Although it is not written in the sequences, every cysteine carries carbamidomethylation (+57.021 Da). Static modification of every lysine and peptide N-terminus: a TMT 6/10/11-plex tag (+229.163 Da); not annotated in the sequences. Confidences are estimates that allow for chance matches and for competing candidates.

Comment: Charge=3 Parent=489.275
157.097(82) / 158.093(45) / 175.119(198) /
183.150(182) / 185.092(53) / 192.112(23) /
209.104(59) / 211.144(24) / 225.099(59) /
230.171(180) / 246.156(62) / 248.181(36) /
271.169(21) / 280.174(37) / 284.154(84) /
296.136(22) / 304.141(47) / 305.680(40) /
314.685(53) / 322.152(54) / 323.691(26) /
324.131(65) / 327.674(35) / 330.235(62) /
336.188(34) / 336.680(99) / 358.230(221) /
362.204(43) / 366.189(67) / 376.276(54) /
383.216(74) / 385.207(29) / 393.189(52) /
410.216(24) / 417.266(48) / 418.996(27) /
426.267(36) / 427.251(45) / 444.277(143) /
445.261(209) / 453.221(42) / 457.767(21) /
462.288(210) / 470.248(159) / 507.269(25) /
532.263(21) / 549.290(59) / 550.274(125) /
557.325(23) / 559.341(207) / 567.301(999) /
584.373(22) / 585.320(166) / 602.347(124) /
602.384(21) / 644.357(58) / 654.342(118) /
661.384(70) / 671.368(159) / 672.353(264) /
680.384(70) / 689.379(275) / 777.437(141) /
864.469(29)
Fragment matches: y(1) +R = 175.119; y(2) +A = 246.156; y(3) +H = 383.216; y(3)^2+ = 192.112; y(4) +S = 470.248; y(5) +P = 567.301; y(5)^2+ = 284.154; y(6) +L = 680.384; y(7) +P = 777.437; y(8) +S = 864.469; b(1) +Q = 358.230; b(2) +S = 445.261; b(3) +R(+0.98) = 602.347; b(4) +S = 689.379; y(1)-NH3 = 158.093; y(3)-NH3 = 366.189; y(4)-NH3 = 453.221; y(5)-H2O = 549.290; y(5)-NH3 = 550.274; b(2)-H2O = 427.251; b(3)-NH3 = 585.320; b(4)-H2O = 671.368; b(4)-NH3 = 672.353; b(4)-H2O^2+ = 336.188; b(4)-NH3^2+ = 336.680; b(5)-NH3^2+ = 385.207; a(1) = 330.235; a(2) = 417.266; a(4) = 661.384; internal-SP-CO = 157.097; internal-PL-CO = 183.150; internal-SP = 185.092; internal-HA = 209.104; internal-PL = 211.144; internal-SH = 225.099; internal-SHA = 296.136; internal-PSH-H2O = 304.141; internal-PSH = 322.152; internal-PSHA = 393.189; tag ion = 230.171
Proposed peptides:
1. QSR(+0.98)SPLPSHAR - probable
Modifications: citrullination on R3
Formula: C59[13C]4H105N20[15N]O19
Monoisotopic mass: 1464.8000 Da
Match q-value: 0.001
Residues whose order the peaks leave open: none

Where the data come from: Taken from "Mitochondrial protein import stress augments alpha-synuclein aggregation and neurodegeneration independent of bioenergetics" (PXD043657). Species: Mus musculus. Triton X-100 insoluble spinal cord fraction, EasyPep trypsin/Lys-C digestion, TMT labelling, pooled, high-pH reversed-phase fractionation into 8 fractions, 135 min nanoLC gradient, Orbitrap Fusion Lumos, MS2 at 50k resolution. Conditions of this sample: material: spinal cord, Triton X-100 insoluble fraction; extract: 0.5% Triton X-100 insoluble fraction. Protease for the digest: trypsin. Tandem mass spectra were obtained on Orbitrap Fusion Lumos.